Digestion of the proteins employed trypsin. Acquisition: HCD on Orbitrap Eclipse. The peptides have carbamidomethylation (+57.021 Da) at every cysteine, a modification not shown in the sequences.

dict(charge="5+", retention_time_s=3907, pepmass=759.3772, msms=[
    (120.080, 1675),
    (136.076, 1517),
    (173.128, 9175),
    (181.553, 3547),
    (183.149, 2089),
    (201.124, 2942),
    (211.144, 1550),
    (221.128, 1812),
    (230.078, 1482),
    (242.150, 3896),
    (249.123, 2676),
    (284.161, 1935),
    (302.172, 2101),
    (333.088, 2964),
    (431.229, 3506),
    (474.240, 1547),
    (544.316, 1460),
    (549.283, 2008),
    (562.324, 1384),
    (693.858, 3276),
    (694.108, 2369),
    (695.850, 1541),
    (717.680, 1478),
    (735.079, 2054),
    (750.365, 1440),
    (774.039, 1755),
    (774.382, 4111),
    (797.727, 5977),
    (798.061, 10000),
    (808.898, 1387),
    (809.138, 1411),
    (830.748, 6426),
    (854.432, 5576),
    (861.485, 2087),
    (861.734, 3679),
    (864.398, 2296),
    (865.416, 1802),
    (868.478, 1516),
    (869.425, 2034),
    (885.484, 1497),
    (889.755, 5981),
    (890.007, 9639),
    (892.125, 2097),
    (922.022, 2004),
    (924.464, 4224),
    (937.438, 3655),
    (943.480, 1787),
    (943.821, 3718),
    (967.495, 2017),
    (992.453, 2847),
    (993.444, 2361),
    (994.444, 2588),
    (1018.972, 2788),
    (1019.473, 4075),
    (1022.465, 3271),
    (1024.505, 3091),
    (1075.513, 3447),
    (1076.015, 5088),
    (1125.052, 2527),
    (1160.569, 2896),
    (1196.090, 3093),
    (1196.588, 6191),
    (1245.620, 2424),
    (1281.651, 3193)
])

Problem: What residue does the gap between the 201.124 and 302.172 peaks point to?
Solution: gap=101.048; residue=threonine (T); residue mass=101.048

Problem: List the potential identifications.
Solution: SITFLCGDAGPLAVAAVLYHKMNNEKQAEDCITR - 0.99

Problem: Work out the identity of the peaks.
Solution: y4 = 549.283 | y7 = 864.398 | y8 = 992.453 | y15++ = 937.438 | y16++ = 1018.972 | y17++ = 1075.513 | y18++ = 1125.052 | y18+++ = 750.365 | y19++ = 1160.569 | y19+++ = 774.039 | y20++ = 1196.090 | y20+++ = 797.727 | y21++ = 1245.620 | y21+++ = 830.748 | y22+++ = 854.432 | y23+++ = 892.125 | y24+++ = 924.464 | y25+++ = 943.480 | y28+++ = 1024.505 | b2 = 201.124 | b3 = 302.172 | b5 = 562.324 | b10 = 1022.465 | b3-H2O = 284.161 | b4-H2O = 431.229 | b5-H2O = 544.316 | a2 = 173.128 | internal-PL-CO = 183.149 | internal-PL = 211.144 | internal-TF-CO = 221.128 | internal-AVA = 242.150 | internal-TF = 249.123 | internal-CGD = 333.088 | Imm-F = 120.080 | Imm-Y = 136.076 | y20+++ 13C = 798.061 | y25+++ 13C = 943.821 | y16++ 13C = 1019.473 | y17++ 13C = 1076.015 | y20++ 13C = 1196.588

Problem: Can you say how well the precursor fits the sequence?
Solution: Referenced to the computed m/z of 759.3759, the error is +1.7 ppm.

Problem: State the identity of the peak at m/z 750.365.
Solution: mz=750.365; ion=y18+++; description=the last 18 residues (VLYHKMNNEKQAEDCITR), charge 3+

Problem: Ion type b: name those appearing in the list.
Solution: b2, b3, b5 and b10.